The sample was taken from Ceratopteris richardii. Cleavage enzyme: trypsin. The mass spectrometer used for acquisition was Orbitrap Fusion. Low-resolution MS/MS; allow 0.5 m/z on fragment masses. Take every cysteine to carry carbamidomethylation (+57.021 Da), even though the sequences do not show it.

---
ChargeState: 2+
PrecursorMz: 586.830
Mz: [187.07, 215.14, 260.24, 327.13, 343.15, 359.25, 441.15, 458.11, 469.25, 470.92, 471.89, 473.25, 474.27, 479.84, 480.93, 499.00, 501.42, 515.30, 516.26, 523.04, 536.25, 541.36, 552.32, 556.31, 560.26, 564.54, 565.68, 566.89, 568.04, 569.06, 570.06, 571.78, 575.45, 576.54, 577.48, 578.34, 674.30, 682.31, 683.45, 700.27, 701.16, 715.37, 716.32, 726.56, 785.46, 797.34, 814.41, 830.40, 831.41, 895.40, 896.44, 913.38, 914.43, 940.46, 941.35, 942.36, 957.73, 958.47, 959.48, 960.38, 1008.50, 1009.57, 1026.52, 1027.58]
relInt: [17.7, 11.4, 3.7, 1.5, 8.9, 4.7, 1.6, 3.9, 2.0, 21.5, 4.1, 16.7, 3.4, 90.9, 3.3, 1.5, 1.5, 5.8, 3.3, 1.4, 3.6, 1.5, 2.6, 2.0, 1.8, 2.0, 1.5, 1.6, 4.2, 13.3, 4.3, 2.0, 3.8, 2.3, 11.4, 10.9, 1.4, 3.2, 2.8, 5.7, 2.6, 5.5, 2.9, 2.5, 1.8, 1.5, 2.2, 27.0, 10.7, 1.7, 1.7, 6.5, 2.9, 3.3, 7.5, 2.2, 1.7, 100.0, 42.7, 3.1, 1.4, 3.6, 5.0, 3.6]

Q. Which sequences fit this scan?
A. TIQDEINVLK (prob. 99%)

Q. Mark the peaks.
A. 187.07 (a2); 215.14 (b2); 260.24 (y2); 343.15 (b3); 359.25 (y3); 441.15 (b4-NH3); 458.11 (b4); 470.92 (y8-H2O^2); 473.25 (y4); 474.27 (y4+i); 479.84 (y8^2); 536.25 (y9^2); 569.06 (b5-H2O); 570.06 (b5-H2O+i); 577.48 (parent-H2O^2); 682.31 (b6-H2O); 700.27 (b6); 701.16 (b6+i); 715.37 (y6); 716.32 (y6+i); 814.41 (b7); 830.40 (y7); 831.41 (y7+i); 895.40 (b8-H2O); 913.38 (b8); 914.43 (b8+i); 940.46 (y8-H2O); 941.35 (y8-NH3); 942.36 (y8-NH3+i); 958.47 (y8); 959.48 (y8+i); 1008.50 (b9-H2O); 1009.57 (b9-NH3); 1026.52 (b9); 1027.58 (b9+i)

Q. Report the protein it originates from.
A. Uncharacterized protein (KP509_37G062800, A0A8T2Q9P0), residues 132 to 141.

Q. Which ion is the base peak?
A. m/z 958.47 represents y8, namely the last 8 residues (QDEINVLK), charge 1+.

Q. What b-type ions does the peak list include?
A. b2, b3, b4, b6, b7, b8 and b9.